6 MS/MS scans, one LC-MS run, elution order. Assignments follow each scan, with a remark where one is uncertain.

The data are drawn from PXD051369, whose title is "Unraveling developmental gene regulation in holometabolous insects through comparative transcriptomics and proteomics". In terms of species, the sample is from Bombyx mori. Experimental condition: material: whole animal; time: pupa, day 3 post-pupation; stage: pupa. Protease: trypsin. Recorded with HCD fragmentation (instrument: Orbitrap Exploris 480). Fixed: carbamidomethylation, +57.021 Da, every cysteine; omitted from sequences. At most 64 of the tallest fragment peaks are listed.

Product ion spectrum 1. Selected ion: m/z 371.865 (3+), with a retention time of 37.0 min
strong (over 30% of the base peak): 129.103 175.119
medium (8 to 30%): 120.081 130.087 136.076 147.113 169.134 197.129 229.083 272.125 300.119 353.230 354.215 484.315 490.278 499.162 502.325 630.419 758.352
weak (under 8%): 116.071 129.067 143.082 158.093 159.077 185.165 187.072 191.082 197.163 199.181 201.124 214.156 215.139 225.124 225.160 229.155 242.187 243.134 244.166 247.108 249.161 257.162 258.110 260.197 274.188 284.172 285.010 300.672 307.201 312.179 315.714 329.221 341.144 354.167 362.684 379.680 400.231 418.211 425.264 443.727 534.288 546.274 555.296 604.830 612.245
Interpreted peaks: -
First choice: unassigned
Observed mass: 1112.573 Da

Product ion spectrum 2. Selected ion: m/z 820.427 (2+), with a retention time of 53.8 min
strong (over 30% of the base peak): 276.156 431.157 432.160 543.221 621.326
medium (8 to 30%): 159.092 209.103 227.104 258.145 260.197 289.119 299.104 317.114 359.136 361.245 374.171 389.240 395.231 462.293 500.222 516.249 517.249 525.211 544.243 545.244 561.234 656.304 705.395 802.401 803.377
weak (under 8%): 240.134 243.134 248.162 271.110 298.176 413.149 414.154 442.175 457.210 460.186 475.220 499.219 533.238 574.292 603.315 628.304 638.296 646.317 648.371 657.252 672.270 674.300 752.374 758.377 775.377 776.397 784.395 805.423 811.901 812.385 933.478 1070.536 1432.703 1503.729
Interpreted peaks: -
First choice: unknown
Observed mass: 1638.839 Da
Seems to contain ions of: HANTFHQWLTETR [z=2] - b2 209.103, y6 805.423, y7 933.478, y8 1070.536, y11 1432.703, y12 1503.729

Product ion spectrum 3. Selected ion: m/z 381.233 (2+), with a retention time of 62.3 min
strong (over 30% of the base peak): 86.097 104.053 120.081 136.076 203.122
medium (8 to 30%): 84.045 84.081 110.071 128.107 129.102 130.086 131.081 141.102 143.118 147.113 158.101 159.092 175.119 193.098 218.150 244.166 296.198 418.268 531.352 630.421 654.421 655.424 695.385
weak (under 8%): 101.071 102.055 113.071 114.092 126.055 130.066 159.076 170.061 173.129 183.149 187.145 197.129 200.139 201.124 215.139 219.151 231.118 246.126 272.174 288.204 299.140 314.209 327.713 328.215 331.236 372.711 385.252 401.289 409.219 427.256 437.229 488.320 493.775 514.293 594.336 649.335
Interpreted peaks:
- 147.113: y1 +K
- 218.150: y2 +A
- 331.236: y3 +L
- 418.268: y4 +S
- 531.352: y5 +L
- 630.421: y6 +V
- 231.118: b2 +MV
- 129.102: y1-H2O
- 130.086: y1-NH3
- 200.139: y2-H2O
- 201.124: y2-NH3
- 314.209: y3-NH3
- 203.122: a2
- 84.081: imm(K-NH3)
- 86.097: imm(L/I)
- 104.053: imm(M)
First choice: MVLSLAK - probable, 95%
Formula: C34H64N8O9S
Observed mass: 760.451 Da

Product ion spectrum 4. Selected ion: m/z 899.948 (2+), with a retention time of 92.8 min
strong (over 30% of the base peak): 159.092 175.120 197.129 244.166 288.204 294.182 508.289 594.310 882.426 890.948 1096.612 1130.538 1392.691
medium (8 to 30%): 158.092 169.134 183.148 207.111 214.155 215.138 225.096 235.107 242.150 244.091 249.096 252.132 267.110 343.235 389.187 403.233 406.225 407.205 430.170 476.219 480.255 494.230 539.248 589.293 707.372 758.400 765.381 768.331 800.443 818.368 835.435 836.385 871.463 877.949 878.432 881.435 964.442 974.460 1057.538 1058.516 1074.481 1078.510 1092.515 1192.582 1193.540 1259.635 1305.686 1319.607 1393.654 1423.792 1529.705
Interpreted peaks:
- 406.225: y4
- 974.460: y8
- 1130.538: y10 +GV
- 242.150: b2 +QL
- 1393.654: b12
- 539.248: b5-NH3
- 214.155: a2
- 890.948: precursor-H2O^2+
First choice: QLADQLGVEFYETSAK - outside chance, 20%; YSGVSVRLTCEDGTVR - outside chance, 5%
Observed mass: 1797.881 Da

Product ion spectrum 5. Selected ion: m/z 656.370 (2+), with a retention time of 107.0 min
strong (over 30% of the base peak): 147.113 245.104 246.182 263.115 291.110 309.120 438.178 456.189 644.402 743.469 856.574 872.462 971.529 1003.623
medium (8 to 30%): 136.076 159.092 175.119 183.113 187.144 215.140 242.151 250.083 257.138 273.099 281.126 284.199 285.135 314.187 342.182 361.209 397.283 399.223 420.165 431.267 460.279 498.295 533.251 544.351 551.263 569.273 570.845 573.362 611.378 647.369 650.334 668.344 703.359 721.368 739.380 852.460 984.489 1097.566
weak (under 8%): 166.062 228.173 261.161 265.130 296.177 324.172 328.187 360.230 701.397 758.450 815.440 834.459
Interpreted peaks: -
First choice: none found
Observed mass: 1310.725 Da

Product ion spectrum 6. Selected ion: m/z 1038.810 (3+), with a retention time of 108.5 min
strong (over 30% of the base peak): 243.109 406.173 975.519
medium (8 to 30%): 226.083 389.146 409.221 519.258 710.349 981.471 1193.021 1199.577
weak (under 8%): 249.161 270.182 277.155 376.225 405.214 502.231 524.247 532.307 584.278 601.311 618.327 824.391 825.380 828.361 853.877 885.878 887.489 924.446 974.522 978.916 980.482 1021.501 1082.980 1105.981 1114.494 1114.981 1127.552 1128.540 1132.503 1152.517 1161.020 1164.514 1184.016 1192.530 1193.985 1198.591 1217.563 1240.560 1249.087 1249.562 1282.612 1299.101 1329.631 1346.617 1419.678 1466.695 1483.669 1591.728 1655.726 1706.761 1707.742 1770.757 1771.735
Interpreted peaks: -
First choice: no reliable match
Observed mass: 3113.408 Da
Seems to contain ions of: NQYLVLGVGTNWNGDHM[+15.9949]AFGVNSVDSFR [z=3] - b2 243.109, b3 406.173, y3 409.221, b4 519.258, y4 524.247, b5 618.327, y6 710.349, y7 824.391, y9 980.482, y10 1127.552, y11 1198.591